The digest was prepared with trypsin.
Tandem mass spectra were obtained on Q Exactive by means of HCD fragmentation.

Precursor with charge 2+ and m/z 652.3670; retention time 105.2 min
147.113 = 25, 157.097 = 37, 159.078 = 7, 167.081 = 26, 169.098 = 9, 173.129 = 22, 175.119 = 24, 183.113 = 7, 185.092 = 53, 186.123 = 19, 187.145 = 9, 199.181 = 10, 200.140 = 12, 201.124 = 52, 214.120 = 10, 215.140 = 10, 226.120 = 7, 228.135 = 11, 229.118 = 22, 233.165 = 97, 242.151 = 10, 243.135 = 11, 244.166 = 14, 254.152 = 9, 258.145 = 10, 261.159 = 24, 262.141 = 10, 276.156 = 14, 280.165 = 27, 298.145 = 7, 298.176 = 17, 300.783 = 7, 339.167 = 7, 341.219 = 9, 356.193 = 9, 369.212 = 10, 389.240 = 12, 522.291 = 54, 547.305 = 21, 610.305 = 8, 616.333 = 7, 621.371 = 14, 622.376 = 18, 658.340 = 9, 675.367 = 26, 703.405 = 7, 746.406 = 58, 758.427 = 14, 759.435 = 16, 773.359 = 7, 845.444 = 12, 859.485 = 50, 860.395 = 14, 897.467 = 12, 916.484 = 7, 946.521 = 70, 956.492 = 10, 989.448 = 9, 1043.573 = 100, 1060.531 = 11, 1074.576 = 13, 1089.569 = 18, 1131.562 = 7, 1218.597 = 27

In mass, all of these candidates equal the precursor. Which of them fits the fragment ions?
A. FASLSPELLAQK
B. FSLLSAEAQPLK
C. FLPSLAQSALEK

C

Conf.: 99%
Fragment assignments: y1 at 147.113, internal PS-CO at 157.097, internal SA at 159.078, internal PS-H2O at 167.081, internal SL-CO at 173.129, internal SL-H2O at 183.113, internal PS at 185.092, internal SL at 201.124, internal LE-CO at 215.140, a2 at 233.165, internal LE at 243.135, y2-H2O at 258.145, b2 at 261.159, y2 at 276.156, internal LPS-H2O at 280.165, internal LPS at 298.176, internal PSLA at 369.212, y3 at 389.240, y10 2+ at 522.291, y5 at 547.305, y6-NH3 at 658.340, y6 at 675.367, y7 at 746.406, y8 at 859.485, y9 at 946.521, y10 at 1043.573